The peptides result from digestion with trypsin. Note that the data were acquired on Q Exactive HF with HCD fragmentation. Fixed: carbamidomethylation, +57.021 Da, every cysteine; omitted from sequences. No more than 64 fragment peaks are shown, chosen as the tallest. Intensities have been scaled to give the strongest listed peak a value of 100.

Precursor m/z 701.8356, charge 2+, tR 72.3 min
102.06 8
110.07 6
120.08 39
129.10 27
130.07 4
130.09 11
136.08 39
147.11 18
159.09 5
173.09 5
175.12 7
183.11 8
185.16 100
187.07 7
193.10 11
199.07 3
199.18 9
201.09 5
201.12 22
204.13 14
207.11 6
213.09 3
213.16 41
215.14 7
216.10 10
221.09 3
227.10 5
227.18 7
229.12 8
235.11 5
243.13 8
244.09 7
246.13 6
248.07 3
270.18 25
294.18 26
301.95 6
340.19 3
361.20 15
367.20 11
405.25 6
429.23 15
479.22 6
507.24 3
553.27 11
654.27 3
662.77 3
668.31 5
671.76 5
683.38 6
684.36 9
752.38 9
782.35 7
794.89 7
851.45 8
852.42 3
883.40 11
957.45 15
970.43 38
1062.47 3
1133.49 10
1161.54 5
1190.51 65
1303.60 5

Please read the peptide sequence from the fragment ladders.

The 2+ precursor at m/z 701.8356 corresponds to a neutral mass of 1401.657 Da.

Reading from the C-terminal end, the y series starts at water plus a proton (19.018):
y1 147.11: +128.09 = K
y2 204.13: +57.02 = G
y3 367.20: +163.07 = Y
y4 553.27: +186.07 = W
y5 668.31: +115.04 = D
y6 782.35: +114.04 = N
y7 883.40: +101.05 = T
y8 970.43: +87.03 = S
y9 1133.49: +163.06 = Y
y10 1190.51: +57.02 = G
y11 1303.60: +113.09 = L/I
Beyond the last y ion, up to the whole peptide (MH+): 99.06 = V

Here is the b series, read from the N-terminus and starting from a proton (1.007):
b2 213.16: +212.15 = maybe L/I + V; order not shown
b3 270.18: +57.02 = G

Match = VLGYSTNDWYGK, mass (calc.) = 1401.656 Da. The mass differences alone cannot distinguish L from I.

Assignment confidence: high, 99%
Peak identities: 129.10 = y1-H2O, 130.09 = y1-NH3, 136.08 = immonium Y, 147.11 = y1, 159.09 = immonium W, 185.16 = a2, 193.10 = GY-CO internal, 204.13 = y2, 213.16 = b2, 216.10 = TN internal, 221.09 = GY internal, 270.18 = b3, 367.20 = y3, 553.27 = y4, 668.31 = y5, 782.35 = y6, 883.40 = y7, 970.43 = y8, 1133.49 = y9, 1190.51 = y10, 1303.60 = y11